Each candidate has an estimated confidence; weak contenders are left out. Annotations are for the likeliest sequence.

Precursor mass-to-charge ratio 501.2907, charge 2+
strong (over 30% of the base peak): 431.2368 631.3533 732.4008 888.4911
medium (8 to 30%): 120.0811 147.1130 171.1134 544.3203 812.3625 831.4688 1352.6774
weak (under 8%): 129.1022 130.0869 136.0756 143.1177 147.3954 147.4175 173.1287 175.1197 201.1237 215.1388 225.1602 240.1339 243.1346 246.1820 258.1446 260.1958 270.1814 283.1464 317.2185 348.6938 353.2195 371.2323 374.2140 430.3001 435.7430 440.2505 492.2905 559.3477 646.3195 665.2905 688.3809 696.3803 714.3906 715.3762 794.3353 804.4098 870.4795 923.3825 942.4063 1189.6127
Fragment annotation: 175.1197: y1 | 374.2140: y3 | 431.2368: y4 | 544.3203: y5 | 631.3533: y6 | 732.4008: y7 | 831.4688: y8 | 888.4911: y9 | 171.1134: b2 | 270.1814: b3 | 371.2323: b4 | 714.3906: y7-H2O | 715.3762: y7-NH3 | 870.4795: y9-H2O | 435.7430: y9-H2O^2 | 353.2195: b4-H2O | 440.2505: b5-H2O | 143.1177: a2 | 492.2905: p-H2O^2 | 173.1287: int(VT-CO) | 201.1237: int(VT) | 240.1339: int(GVT-H2O) | 258.1446: int(GVT)
Top candidate: LGVTSLGAQR [firm]
Elemental formula: C42H76N14O14; Theoretical neutral mass: 1000.5665 Da; Mass error: +0.3 ppm; Bonds covered: 8 of 9; Neutral mass: 1000.567 Da; Order not shown by the fragments: A8-Q9

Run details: The study's record names Spodoptera frugiperda and Trichoplusia ni. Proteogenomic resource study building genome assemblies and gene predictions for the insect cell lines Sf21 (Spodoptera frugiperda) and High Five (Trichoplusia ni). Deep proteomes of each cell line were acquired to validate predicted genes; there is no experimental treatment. Digested with trypsin. The software merged each recognised isotope cluster into one peak at charge 1.